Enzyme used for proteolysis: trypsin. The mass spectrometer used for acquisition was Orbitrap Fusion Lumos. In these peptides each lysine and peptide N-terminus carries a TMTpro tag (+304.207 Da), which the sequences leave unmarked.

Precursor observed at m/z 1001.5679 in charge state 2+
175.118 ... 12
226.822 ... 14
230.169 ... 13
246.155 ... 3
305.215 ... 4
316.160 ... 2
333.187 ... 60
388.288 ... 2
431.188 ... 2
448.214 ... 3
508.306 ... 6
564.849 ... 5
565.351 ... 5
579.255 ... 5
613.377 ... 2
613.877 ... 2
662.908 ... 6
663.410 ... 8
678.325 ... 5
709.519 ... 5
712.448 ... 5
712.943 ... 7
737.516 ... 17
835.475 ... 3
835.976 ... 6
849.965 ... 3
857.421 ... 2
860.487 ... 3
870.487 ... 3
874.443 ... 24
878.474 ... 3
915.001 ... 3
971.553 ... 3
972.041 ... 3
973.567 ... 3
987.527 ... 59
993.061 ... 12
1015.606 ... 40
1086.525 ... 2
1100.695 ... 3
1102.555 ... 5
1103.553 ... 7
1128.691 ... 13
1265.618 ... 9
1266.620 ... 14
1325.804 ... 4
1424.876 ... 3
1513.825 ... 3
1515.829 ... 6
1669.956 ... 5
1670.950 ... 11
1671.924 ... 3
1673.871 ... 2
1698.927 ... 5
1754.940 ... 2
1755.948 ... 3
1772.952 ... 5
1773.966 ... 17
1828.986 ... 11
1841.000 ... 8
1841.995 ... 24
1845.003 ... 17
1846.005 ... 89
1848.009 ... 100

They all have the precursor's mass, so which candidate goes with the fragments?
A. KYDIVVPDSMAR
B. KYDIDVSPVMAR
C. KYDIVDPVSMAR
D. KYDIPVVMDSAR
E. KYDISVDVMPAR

D, i.e. KYDIPVVMDSAR. Matching the b and y ions to the spectrum gives 11 for A, 9 for B, 9 for C, 17 for D and 9 for E.

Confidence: almost certain, 99%
What each peak is: 175.118 y1 | 246.155 y2 | 305.215 whole tag | 316.160 y3-NH3 | 333.187 y3 | 431.188 y4-NH3 | 448.214 y4 | 579.255 y5 | 662.908 b6 2+ | 663.410 b6 2+ iso1 | 678.325 y6 | 709.519 a1 | 712.448 b7 2+ | 712.943 b7 2+ iso1 | 737.516 b1 | 835.475 b9 2+ | 857.421 y8-NH3 | 870.487 b10-NH3 2+ | 874.443 y8 | 987.527 y9 | 993.061 prec-NH3 2+ | 1015.606 b3 | 1100.695 a4 | 1102.555 y10 | 1103.553 y10 iso1 | 1128.691 b4 | 1265.618 y11 | 1266.620 y11 iso1 | 1669.956 b9